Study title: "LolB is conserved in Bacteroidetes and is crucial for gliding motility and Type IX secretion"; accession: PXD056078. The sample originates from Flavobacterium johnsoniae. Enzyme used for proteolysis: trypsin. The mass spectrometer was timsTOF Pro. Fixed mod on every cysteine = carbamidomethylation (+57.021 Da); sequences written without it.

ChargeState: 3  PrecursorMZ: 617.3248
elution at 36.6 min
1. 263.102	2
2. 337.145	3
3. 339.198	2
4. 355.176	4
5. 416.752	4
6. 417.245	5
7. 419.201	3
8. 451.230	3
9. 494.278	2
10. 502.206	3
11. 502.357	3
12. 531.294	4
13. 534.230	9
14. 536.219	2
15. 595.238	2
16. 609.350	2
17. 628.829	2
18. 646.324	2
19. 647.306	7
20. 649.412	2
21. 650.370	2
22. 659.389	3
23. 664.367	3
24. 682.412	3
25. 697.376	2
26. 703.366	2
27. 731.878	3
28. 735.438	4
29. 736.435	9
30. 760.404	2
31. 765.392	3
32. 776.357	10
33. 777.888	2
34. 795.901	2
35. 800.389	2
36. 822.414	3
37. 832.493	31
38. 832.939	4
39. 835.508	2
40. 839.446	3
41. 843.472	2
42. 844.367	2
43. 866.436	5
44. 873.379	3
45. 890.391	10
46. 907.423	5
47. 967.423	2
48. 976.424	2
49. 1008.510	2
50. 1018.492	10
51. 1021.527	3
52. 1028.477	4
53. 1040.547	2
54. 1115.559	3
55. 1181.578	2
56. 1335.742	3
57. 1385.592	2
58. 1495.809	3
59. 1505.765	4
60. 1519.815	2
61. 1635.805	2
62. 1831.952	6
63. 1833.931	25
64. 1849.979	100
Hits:
1. RFDDIENKPAGLFSIK - fairly confident
Elemental formula: C84H132N22O25
Bonds covered: 8 of 15
Peak annotations:
- y7, 735.438
- y8, 832.493
- y8++, 416.752
- b3, 419.201
- b4, 534.230
- b5, 647.306
- b6, 776.357
- b7, 890.391
- b8, 1018.492
- b9, 1115.559
- b14++, 795.901
- y12-NH3++, 650.370
- y14-NH3++, 765.392
- b7-NH3, 873.379
- precursor, 1849.979